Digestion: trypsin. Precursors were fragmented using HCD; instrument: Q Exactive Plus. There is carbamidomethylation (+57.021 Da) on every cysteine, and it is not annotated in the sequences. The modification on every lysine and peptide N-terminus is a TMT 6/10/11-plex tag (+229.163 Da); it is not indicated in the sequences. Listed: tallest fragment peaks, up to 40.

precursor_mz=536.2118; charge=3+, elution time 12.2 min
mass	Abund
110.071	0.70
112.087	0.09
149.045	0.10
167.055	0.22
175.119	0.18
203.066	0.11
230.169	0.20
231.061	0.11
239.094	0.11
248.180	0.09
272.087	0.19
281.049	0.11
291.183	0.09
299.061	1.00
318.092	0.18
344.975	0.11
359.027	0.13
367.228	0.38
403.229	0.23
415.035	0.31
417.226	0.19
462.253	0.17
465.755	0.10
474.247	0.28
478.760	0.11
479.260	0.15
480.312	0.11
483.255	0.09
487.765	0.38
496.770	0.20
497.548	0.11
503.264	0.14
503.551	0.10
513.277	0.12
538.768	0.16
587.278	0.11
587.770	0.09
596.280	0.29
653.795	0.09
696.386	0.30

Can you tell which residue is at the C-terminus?
It is aspartate (D).

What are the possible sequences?
HLTDHNEDDS[Phospho]D
ID confidence: confident
Alternative assignments: nothing close

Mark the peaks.
- 110.07: imm H
- 203.07: y2-H3PO4
- 230.17: cleaved tag
- 231.06: internal-DD
- 291.18: b3²⁺
- 318.09: y3-H3PO4
- 367.23: b1
- 417.23: b5²⁺
- 474.25: b6²⁺
- 480.31: b2
- 503.55: parent-H3PO4³⁺
- 538.77: b7²⁺
- 587.28: b8-H2O²⁺
- 587.77: b8-NH3²⁺
- 596.28: b8²⁺
- 653.80: b9²⁺
- 696.39: b4